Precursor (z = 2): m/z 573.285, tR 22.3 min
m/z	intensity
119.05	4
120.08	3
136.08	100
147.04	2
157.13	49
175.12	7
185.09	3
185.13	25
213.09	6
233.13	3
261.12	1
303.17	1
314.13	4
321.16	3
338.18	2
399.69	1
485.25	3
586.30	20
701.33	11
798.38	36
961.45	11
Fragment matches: 175.12 -> y1 | 338.18 -> y2 | 485.25 -> y3 | 586.30 -> y4 | 701.33 -> y5 | 798.38 -> y6 | 399.69 -> y6^2 | 961.45 -> y7 | 185.13 -> b2 | 321.16 -> y2-NH3 | 157.13 -> a2 | 185.09 -> internal PD-CO | 213.09 -> internal PD | 233.13 -> internal YP-CO | 261.12 -> internal YP | 314.13 -> internal PDT | 120.08 -> Imm-F | 136.08 -> Imm-Y
Candidate: AIYPDTFYR, probability 0.99
Chemical formula: C55H76N12O15
Explained intensity: 98%
Bonds covered: 7 of 8
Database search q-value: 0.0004
Stretches of unproven order: A1-I2

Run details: Peptides were produced with trypsin as the protease. What were the spectra measured on? Q Exactive.